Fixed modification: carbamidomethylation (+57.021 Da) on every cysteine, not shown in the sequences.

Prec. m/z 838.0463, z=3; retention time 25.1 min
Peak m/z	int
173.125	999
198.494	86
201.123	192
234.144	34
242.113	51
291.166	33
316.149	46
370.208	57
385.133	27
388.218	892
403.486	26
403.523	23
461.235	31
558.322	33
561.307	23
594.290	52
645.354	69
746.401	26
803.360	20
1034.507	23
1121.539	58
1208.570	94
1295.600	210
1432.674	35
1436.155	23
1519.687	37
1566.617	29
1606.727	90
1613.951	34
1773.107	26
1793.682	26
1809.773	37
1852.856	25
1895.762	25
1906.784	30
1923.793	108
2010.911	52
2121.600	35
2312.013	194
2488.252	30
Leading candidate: TVDGETTTTSSHSSSSSNTSGLPGSK (99%)
Modifications: none
Molecular formula: C98H162N30O47
Theoretical neutral mass: 2511.1209 Da
Precursor error: -1.5 ppm
Backbone bonds with an ion: 16 of 25
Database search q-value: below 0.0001
Observed mass: 2511.117 Da
Interpreted peaks: 173.125 (a2+) | 201.123 (b2+) | 234.144 (y2+) | 242.113 (int PGS) | 291.166 (y3+) | 316.149 (b3+) | 370.208 (y4-H2O+) | 388.218 (y4+) | 558.322 (y6+) | 645.354 (y7+) | 746.401 (y8+) | 1034.507 (y11+) | 1121.539 (y12+) | 1208.570 (y13+) | 1295.600 (y14+) | 1432.674 (y15+) | 1519.687 (y16+) | 1606.727 (y17+) | 2010.911 (y21+) | 2312.013 (y24+)

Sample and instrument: Organism(s): Schistosoma mansoni. Sample details: material: esophageal fragment of adult worm; time: adult, 45 days after mouse infection. Protein digestion was performed with trypsin. Note that the instrument was Q Exactive HF.